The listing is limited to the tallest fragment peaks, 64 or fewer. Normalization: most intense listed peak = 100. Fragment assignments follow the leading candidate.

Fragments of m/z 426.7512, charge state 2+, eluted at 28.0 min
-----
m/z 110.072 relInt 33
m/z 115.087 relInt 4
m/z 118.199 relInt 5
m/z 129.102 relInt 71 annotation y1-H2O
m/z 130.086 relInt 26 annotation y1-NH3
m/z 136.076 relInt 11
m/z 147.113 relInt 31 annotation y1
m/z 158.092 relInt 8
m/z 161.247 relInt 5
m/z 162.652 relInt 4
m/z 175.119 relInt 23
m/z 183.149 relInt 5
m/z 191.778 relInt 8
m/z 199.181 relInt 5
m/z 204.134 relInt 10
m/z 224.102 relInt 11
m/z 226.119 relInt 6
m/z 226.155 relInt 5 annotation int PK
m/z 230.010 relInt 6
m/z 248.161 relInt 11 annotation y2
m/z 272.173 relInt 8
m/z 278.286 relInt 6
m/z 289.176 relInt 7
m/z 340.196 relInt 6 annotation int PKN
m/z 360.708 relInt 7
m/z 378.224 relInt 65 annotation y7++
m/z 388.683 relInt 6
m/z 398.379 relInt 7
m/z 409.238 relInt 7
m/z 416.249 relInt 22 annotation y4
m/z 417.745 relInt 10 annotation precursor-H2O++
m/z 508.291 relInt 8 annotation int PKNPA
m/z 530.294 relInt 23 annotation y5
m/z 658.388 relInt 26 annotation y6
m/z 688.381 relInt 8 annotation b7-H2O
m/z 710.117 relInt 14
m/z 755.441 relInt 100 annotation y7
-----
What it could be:
- PPKNPATK | 99%
Mods: none
Monoisotopic mass: 851.4865 Da
Precursor error: +1.6 ppm
Bonds covered: 6 of 7
From protein: Copine-3 (CPNE3, O75131)
Precursor neutral mass: 851.488 Da
Residues the ladder does not order: P5-A6

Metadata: Organism(s): Homo sapiens. MS2 fragmentation method: HCD.